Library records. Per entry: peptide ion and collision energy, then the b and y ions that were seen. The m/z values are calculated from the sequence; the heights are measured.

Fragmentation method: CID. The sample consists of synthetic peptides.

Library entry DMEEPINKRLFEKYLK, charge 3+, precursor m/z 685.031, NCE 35
Mz=212.1337; intensity=1; annotation=y3^2+
Mz=247.0747; intensity=5; annotation=b2
Mz=260.1969; intensity=4; annotation=y2
Mz=276.1812; intensity=2; annotation=y4^2+
Mz=376.1173; intensity=7; annotation=b3
Mz=414.2367; intensity=1; annotation=y6^2+
Mz=423.2602; intensity=5; annotation=y3
Mz=479.2209; intensity=1; annotation=b8^2+
Mz=505.1599; intensity=4; annotation=b4
Mz=548.8293; intensity=4; annotation=y8^2+
Mz=551.3552; intensity=4; annotation=y4
Mz=557.2715; intensity=5; annotation=b9^2+
Mz=602.2126; intensity=2; annotation=b5
Mz=612.8768; intensity=6; annotation=y9^2+
Mz=613.8135; intensity=6; annotation=b10^2+
Mz=669.8983; intensity=6; annotation=y10^2+
Mz=680.3978; intensity=1; annotation=y5
Mz=687.3477; intensity=1; annotation=b11^2+
Mz=715.2967; intensity=2; annotation=b6
Mz=726.4403; intensity=4; annotation=y11^2+
Mz=751.8690; intensity=3; annotation=b12^2+
Mz=774.9667; intensity=100; annotation=y12^2+
Mz=815.9165; intensity=12; annotation=b13^2+
Mz=827.4662; intensity=3; annotation=y6
Mz=829.3397; intensity=2; annotation=b7
Mz=839.4880; intensity=52; annotation=y13^2+
Mz=897.4482; intensity=14; annotation=b14^2+
Mz=904.0093; intensity=77; annotation=y14^2+
Mz=940.5502; intensity=6; annotation=y7
Mz=953.9902; intensity=55; annotation=b15^2+
Mz=957.4346; intensity=1; annotation=b8
Mz=969.5295; intensity=1; annotation=y15^2+
Mz=1096.6514; intensity=1; annotation=y8
Mz=1113.5358; intensity=1; annotation=b9
Mz=1224.7463; intensity=4; annotation=y9
Mz=1226.6198; intensity=1; annotation=b10
Mz=1338.7892; intensity=1; annotation=y10
Mz=1502.7308; intensity=1; annotation=b12
Mz=1548.9260; intensity=1; annotation=y12

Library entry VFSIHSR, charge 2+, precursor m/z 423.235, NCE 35
Mz=175.1190; intensity=4; annotation=y1
Mz=247.1441; intensity=22; annotation=b2
Mz=256.6506; intensity=1; annotation=y4^2+
Mz=262.1510; intensity=10; annotation=y2
Mz=292.6632; intensity=1; annotation=b5^2+
Mz=300.1666; intensity=30; annotation=y5^2+
Mz=334.1761; intensity=6; annotation=b3
Mz=336.1792; intensity=1; annotation=b6^2+
Mz=373.7008; intensity=34; annotation=y6^2+
Mz=399.2099; intensity=22; annotation=y3
Mz=447.2602; intensity=2; annotation=b4
Mz=512.2939; intensity=11; annotation=y4
Mz=584.3191; intensity=6; annotation=b5
Mz=599.3260; intensity=100; annotation=y5
Mz=671.3511; intensity=2; annotation=b6
Mz=746.3944; intensity=9; annotation=y6

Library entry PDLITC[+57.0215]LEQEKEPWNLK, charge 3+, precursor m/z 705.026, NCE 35
Mz=213.0870; intensity=9; annotation=b2
Mz=260.1969; intensity=1; annotation=y2
Mz=326.1711; intensity=23; annotation=b3
Mz=329.1896; intensity=1; annotation=y5^2+
Mz=374.2398; intensity=2; annotation=y3
Mz=439.2551; intensity=8; annotation=b4
Mz=457.7584; intensity=2; annotation=y7^2+
Mz=522.2797; intensity=4; annotation=y8^2+
Mz=540.3028; intensity=3; annotation=b5
Mz=560.3191; intensity=2; annotation=y4
Mz=586.3090; intensity=5; annotation=y9^2+
Mz=650.8303; intensity=7; annotation=y10^2+
Mz=657.3719; intensity=24; annotation=y5
Mz=664.3317; intensity=2; annotation=b11^2+
Mz=700.3334; intensity=1; annotation=b6
Mz=707.3723; intensity=1; annotation=y11^2+
Mz=728.8530; intensity=3; annotation=b12^2+
Mz=777.3795; intensity=2; annotation=b13^2+
Mz=786.4145; intensity=9; annotation=y6
Mz=787.3876; intensity=33; annotation=y12^2+
Mz=813.4175; intensity=4; annotation=b7
Mz=837.9114; intensity=74; annotation=y13^2+
Mz=870.4191; intensity=2; annotation=b14^2+
Mz=894.4535; intensity=82; annotation=y14^2+
Mz=914.5094; intensity=6; annotation=y7
Mz=942.4601; intensity=9; annotation=b8
Mz=950.9955; intensity=100; annotation=y15^2+
Mz=983.9826; intensity=4; annotation=b16^2+
Mz=1008.5090; intensity=47; annotation=y16^2+
Mz=1043.5520; intensity=3; annotation=y8
Mz=1070.5187; intensity=2; annotation=b9
Mz=1171.6106; intensity=2; annotation=y9
Mz=1199.5613; intensity=3; annotation=b10
Mz=1300.6532; intensity=1; annotation=y10
Mz=1327.6562; intensity=1; annotation=b11
Mz=1413.7373; intensity=1; annotation=y11
Mz=1456.6989; intensity=1; annotation=b12
Mz=1553.7516; intensity=1; annotation=b13
Mz=1573.7679; intensity=1; annotation=y12
Mz=1674.8156; intensity=1; annotation=y13
Mz=1739.8309; intensity=1; annotation=b14
Mz=1787.8997; intensity=1; annotation=y14
Mz=1853.8738; intensity=1; annotation=b15

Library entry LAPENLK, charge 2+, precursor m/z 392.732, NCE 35
Mz=147.1128; intensity=1; annotation=y1
Mz=185.1284; intensity=23; annotation=b2
Mz=260.1969; intensity=1; annotation=y2
Mz=282.1812; intensity=1; annotation=b3
Mz=300.6712; intensity=100; annotation=y5^2+
Mz=336.1898; intensity=1; annotation=y6^2+
Mz=374.2398; intensity=1; annotation=y3
Mz=411.2238; intensity=1; annotation=b4
Mz=503.2824; intensity=1; annotation=y4
Mz=525.2667; intensity=1; annotation=b5
Mz=600.3351; intensity=76; annotation=y5
Mz=638.3508; intensity=1; annotation=b6
Mz=671.3723; intensity=1; annotation=y6

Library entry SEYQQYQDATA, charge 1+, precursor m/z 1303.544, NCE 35
Mz=380.1452; intensity=1; annotation=b3
Mz=505.2253; intensity=1; annotation=y5
Mz=508.2038; intensity=2; annotation=b4
Mz=636.2624; intensity=6; annotation=b5
Mz=668.2886; intensity=7; annotation=y6
Mz=796.3472; intensity=4; annotation=y7
Mz=799.3257; intensity=19; annotation=b6
Mz=924.4058; intensity=4; annotation=y8
Mz=927.3843; intensity=17; annotation=b7
Mz=1042.4113; intensity=27; annotation=b8
Mz=1087.4691; intensity=6; annotation=y9
Mz=1113.4484; intensity=68; annotation=b9
Mz=1214.4960; intensity=100; annotation=b10
Mz=1216.5117; intensity=1; annotation=y10

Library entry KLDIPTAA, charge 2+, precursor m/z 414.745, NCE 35
Mz=161.0921; intensity=11; annotation=y2
Mz=242.1863; intensity=2; annotation=b2
Mz=262.1397; intensity=2; annotation=y3
Mz=284.1787; intensity=1; annotation=b5^2+
Mz=334.7025; intensity=1; annotation=b6^2+
Mz=357.2133; intensity=4; annotation=b3
Mz=359.1925; intensity=89; annotation=y4
Mz=370.2211; intensity=29; annotation=b7^2+
Mz=470.2973; intensity=100; annotation=b4
Mz=472.2766; intensity=4; annotation=y5
Mz=567.3501; intensity=3; annotation=b5
Mz=587.3035; intensity=2; annotation=y6
Mz=668.3978; intensity=36; annotation=b6
Mz=700.3876; intensity=1; annotation=y7
Mz=739.4349; intensity=67; annotation=b7

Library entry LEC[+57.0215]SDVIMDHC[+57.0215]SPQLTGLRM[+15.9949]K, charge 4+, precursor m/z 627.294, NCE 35
Mz=207.4565; intensity=1; annotation=y5^3+
Mz=241.1390; intensity=1; annotation=y6^3+
Mz=243.1339; intensity=37; annotation=b2
Mz=278.8337; intensity=1; annotation=y7^3+
Mz=282.1703; intensity=1; annotation=y4^2+
Mz=294.1482; intensity=2; annotation=y2
Mz=321.5199; intensity=1; annotation=y8^3+
Mz=353.8708; intensity=3; annotation=y9^3+
Mz=361.2049; intensity=3; annotation=y6^2+
Mz=403.1646; intensity=18; annotation=b3
Mz=417.7469; intensity=2; annotation=y7^2+
Mz=436.2251; intensity=3; annotation=y11^3+
Mz=450.2493; intensity=3; annotation=y3
Mz=481.9113; intensity=21; annotation=y12^3+
Mz=490.1966; intensity=4; annotation=b4
Mz=520.2537; intensity=7; annotation=y13^3+
Mz=530.3026; intensity=10; annotation=y9^2+
Mz=563.3334; intensity=10; annotation=y4
Mz=563.9338; intensity=21; annotation=y14^3+
Mz=573.8186; intensity=12; annotation=y10^2+
Mz=600.7548; intensity=14; annotation=b10^2+
Mz=601.6285; intensity=42; annotation=y15^3+
Mz=605.2236; intensity=21; annotation=b5
Mz=620.3549; intensity=7; annotation=y5
Mz=634.6513; intensity=11; annotation=y16^3+
Mz=653.8339; intensity=7; annotation=y11^2+
Mz=672.9937; intensity=13; annotation=y17^3+
Mz=680.7701; intensity=6; annotation=b11^2+
Mz=704.2920; intensity=9; annotation=b6
Mz=721.4025; intensity=10; annotation=y6
Mz=722.3634; intensity=19; annotation=y12^2+
Mz=724.2861; intensity=7; annotation=b12^2+
Mz=738.3431; intensity=5; annotation=b19^3+
Mz=772.8126; intensity=5; annotation=b13^2+
Mz=779.8769; intensity=17; annotation=y13^2+
Mz=787.3549; intensity=6; annotation=b20^3+
Mz=798.3621; intensity=100; annotation=y20^3+
Mz=817.3760; intensity=13; annotation=b7
Mz=834.4866; intensity=14; annotation=y7
Mz=836.8419; intensity=9; annotation=b14^2+
Mz=845.3971; intensity=31; annotation=y14^2+
Mz=893.3839; intensity=4; annotation=b15^2+
Mz=901.9391; intensity=28; annotation=y15^2+
Mz=943.9077; intensity=1; annotation=b16^2+
Mz=948.4165; intensity=1; annotation=b8
Mz=951.4733; intensity=10; annotation=y16^2+
Mz=962.5452; intensity=1; annotation=y8
Mz=1008.9868; intensity=8; annotation=y17^2+
Mz=1028.9604; intensity=1; annotation=b18^2+
Mz=1052.5028; intensity=4; annotation=y18^2+
Mz=1059.5979; intensity=2; annotation=y9
Mz=1063.4435; intensity=3; annotation=b9
Mz=1107.0110; intensity=1; annotation=b19^2+
Mz=1132.5182; intensity=1; annotation=y19^2+
Mz=1146.6300; intensity=1; annotation=y10
Mz=1197.0394; intensity=1; annotation=y20^2+
Mz=1447.5651; intensity=1; annotation=b12